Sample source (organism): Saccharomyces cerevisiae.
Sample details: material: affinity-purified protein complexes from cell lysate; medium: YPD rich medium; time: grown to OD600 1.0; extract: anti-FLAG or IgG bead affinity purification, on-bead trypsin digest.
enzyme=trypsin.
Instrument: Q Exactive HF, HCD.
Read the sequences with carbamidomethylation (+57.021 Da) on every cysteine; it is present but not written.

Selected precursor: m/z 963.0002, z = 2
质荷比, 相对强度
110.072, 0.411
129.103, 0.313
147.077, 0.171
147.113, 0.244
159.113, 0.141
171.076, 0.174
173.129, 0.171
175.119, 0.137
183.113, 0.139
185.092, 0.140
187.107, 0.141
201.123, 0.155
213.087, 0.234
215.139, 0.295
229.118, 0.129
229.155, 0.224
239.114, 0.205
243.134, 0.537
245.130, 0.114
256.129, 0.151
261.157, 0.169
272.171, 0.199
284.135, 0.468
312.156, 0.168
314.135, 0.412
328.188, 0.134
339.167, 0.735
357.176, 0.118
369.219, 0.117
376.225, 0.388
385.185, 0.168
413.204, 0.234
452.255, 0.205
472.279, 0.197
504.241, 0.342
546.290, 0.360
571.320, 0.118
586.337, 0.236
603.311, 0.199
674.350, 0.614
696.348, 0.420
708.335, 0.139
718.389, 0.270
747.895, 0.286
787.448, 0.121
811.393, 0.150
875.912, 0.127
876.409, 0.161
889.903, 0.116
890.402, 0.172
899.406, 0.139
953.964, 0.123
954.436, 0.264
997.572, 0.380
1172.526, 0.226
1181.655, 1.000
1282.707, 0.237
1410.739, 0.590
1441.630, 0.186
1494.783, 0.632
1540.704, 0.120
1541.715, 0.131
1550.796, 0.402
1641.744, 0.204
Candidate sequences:
* LESTPDTPSPLIAVNENK [0.99]
Precursor error: +3.6 ppm | Bond coverage: 10 of 17 | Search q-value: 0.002 | Protein match: ATP-dependent 6-phosphofructokinase subunit beta (PFK2, P16862) | Protein positions: 508-525 | Precursor neutral mass: 1923.986 Da | Peptide ends: one end was not made by the enzyme
Fragment matches: {"129.103": "y1-H2O", "147.113": "y1", "215.139": "a2", "243.134": "b2", "261.157": "y2", "312.156": "b3-H2O", "314.135": "internal TPD", "413.204": "b4-H2O", "504.241": "y4", "603.311": "y5", "674.350": "y6", "747.895": "y14++", "997.572": "y9", "1181.655": "y11", "1282.707": "y12", "1494.783": "y14"}